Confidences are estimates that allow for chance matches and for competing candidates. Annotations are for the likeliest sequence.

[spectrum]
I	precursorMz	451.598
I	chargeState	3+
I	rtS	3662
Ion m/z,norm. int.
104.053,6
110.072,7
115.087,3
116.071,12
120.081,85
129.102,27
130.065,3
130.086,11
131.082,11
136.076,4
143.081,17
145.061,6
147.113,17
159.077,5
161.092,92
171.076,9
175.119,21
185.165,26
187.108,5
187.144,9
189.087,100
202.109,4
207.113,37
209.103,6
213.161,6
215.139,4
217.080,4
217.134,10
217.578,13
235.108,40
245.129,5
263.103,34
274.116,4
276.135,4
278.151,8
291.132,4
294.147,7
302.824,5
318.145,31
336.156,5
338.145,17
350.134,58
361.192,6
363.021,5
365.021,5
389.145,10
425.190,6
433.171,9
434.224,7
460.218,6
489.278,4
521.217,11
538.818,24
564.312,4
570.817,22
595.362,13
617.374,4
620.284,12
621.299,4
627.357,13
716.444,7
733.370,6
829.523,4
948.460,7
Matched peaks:
y(1) +K: 147.113
y(2) +M(+15.99): 294.147
y(3) +M: 425.190
y(9)(2+): 570.817
y(10)(2+) +I: 627.357
b(2) +VI: 213.161
b(7): 829.523
y(1)-H2O: 129.102
y(1)-NH3: 130.086
y(6)-NH3(2+): 361.192
y(7)-H2O(2+): 434.224
y(9)-CH4SO(2+): 538.818
y(10)-CH4SO(2+): 595.362
a(2): 185.165
immonium M: 104.053
immonium F: 120.081
Assignment: VIVRFLTVMM(+15.99)K
Confidence in the match: 0.80
Alternative assignments: VIVRFLTVM(+15.99)MK 0.15
Same sequence; the site is what is uncertain.
Neutral mass: 1351.772 Da

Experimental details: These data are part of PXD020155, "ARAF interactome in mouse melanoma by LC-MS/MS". Sample from Mus musculus. Sample details: strain: NRAS-mutated mouse melanoma cells; material: cultured melanoma cells; medium: HAM F-12 with 10% fetal bovine serum; extract: anti-ARAF immunoprecipitation, on-bead tryptic digest. Enzymatic digestion was performed using trypsin. Note that the data were acquired on Q Exactive HF-X with HCD fragmentation.